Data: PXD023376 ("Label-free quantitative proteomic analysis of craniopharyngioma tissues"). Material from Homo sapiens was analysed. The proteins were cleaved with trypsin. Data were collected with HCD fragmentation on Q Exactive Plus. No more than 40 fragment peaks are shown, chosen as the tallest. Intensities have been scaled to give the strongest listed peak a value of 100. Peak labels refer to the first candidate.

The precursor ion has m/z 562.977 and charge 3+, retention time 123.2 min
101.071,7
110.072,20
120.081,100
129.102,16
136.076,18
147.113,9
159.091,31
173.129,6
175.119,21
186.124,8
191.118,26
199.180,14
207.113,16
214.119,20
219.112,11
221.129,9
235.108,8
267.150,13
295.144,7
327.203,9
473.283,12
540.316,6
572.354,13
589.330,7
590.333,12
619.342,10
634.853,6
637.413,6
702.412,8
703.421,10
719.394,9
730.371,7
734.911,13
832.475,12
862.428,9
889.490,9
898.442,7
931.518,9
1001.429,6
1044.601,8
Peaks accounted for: 175.119 y1+; 931.518 y8+; 1044.601 y9+; 634.853 y11++; 734.911 y13++; 219.112 b2+; 191.118 a2+; 101.071 imm(Q); 110.072 imm(H); 120.081 imm(F)
Top candidate: AFLSSHLQDLSTIVR
Conf.: 0.90
Calculated monoisotopic mass: 1685.9101 Da; Explained intensity: 40%; Backbone bonds with an ion: 5 of 14; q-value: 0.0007; Protein's organism: Homo sapiens; Residues the ladder does not order: A1-F2, L3-S4, S5-H6, Q8-V14